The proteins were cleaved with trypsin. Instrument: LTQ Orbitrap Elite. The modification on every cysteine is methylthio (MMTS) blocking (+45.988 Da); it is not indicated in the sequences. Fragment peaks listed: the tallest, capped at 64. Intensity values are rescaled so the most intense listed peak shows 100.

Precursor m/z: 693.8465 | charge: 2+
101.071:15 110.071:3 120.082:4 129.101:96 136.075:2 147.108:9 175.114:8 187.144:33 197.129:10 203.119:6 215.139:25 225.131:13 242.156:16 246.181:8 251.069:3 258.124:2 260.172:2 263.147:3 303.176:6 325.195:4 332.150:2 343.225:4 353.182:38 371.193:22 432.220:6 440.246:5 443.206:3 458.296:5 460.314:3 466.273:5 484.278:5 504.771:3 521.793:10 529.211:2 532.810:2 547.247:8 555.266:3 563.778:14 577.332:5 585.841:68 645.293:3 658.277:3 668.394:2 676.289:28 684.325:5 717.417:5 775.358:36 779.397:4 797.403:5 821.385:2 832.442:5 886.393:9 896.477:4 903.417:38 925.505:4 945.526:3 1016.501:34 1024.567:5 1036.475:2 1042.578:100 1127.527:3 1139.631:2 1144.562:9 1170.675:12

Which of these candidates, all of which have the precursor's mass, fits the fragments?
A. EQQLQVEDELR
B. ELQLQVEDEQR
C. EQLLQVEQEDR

Selected: B, ELQLQVEDEQR. For the b and y ions, the match counts are 0 for A, 10 for B and 7 for C.

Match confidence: 0.99
Peaks accounted for:
* 903.417 = y7
* 353.182 = b3-H2O
* 775.358 = y6
* 1016.501 = y8
* 676.289 = y5
* 215.139 = a2
* 371.193 = b3
* 101.071 = Q immonium
* 563.778 = y9-H2O++
* 886.393 = y7-NH3
* 1144.562 = y9
* 547.247 = y4
* 303.176 = y2
* 432.220 = y3
* 484.278 = b4
* 1127.527 = y9-NH3
* 658.277 = y5-H2O
* 443.206 = y7-H2O++